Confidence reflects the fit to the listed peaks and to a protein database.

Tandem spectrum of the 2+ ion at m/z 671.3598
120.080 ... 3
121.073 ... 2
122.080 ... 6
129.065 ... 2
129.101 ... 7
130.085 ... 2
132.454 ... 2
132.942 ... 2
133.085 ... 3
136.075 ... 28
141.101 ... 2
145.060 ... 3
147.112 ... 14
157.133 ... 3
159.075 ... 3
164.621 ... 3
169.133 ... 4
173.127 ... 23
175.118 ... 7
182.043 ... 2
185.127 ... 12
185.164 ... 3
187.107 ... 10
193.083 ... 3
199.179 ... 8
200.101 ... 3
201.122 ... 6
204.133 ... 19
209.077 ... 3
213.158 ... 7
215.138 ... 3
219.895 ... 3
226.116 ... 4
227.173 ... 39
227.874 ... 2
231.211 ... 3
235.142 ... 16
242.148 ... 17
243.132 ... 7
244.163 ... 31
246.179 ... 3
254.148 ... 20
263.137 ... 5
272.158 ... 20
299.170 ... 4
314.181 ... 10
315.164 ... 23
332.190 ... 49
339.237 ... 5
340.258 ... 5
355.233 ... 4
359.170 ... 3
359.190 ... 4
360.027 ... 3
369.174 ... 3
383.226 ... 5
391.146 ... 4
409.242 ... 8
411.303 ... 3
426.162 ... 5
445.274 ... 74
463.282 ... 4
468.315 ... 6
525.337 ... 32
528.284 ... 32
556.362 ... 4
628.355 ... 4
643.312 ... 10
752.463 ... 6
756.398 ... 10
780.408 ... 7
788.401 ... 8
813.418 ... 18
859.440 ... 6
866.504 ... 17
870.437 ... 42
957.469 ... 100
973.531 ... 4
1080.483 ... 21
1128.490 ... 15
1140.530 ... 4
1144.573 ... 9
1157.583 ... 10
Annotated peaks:
175.118  y1
528.284  y5
643.312  y6
756.398  y7
813.418  y8
870.437  y9
957.469  y10
1157.583  y12
185.127  b2
272.158  b3
254.148  b3-H2O
157.133  a2
244.163  a3
315.164  int. ISGG
359.190  int. ASIS
Top hit: LASISGGLDGQAPR
Reliability: very strong
Chemical formula: C56H96N18O20 | Error: +0.2 ppm | Bonds covered: 9 of 13 | Precursor neutral mass: 1340.705 Da | Stretches of unproven order: L1-A2, G10-P13

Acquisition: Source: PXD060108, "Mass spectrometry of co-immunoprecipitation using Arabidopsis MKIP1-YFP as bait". Sampled organism(s): Arabidopsis thaliana. Digestion protease: trypsin. MS/MS acquired on Q Exactive. The software merged each recognised isotope cluster into one peak at charge 1.